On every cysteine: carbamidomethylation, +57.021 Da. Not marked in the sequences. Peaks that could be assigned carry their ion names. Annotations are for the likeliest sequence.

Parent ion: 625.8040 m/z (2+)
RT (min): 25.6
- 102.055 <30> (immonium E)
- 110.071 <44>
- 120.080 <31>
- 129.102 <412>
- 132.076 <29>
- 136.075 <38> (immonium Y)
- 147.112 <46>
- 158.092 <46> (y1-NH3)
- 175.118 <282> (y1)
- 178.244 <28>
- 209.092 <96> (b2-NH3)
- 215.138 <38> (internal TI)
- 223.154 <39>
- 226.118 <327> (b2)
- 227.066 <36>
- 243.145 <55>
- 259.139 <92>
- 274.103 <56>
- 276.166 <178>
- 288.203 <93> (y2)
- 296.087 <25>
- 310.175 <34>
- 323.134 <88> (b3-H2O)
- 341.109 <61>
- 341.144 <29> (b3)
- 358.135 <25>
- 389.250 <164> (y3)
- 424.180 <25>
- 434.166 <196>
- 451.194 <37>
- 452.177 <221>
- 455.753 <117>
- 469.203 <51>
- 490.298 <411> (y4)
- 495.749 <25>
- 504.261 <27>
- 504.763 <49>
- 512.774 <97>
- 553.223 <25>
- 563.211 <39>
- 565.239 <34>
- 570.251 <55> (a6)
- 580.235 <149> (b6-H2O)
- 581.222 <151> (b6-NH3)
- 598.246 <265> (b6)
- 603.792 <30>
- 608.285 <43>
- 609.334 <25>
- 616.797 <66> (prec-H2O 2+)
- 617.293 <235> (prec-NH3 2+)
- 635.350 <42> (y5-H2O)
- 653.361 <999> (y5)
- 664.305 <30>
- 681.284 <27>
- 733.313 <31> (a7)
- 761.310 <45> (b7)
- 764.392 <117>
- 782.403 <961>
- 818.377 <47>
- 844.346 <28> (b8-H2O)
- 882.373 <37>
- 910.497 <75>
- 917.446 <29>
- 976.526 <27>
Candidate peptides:
1) QPDAEGYTTIR (confidence 0.70)

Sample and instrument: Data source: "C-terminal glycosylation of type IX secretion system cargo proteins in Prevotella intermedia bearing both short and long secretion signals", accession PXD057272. This sample is of Prevotella intermedia ATCC 25611 = DSM 20706 origin. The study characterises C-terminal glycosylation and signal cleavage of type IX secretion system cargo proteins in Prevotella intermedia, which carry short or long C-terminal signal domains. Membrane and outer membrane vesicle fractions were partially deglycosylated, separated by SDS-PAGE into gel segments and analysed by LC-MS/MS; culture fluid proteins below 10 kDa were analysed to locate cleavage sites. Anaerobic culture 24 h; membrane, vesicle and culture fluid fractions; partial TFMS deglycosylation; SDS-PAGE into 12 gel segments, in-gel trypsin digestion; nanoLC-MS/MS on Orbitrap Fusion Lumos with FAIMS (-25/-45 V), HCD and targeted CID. Protein digestion was performed with trypsin. The peptides were measured on Orbitrap Fusion Lumos.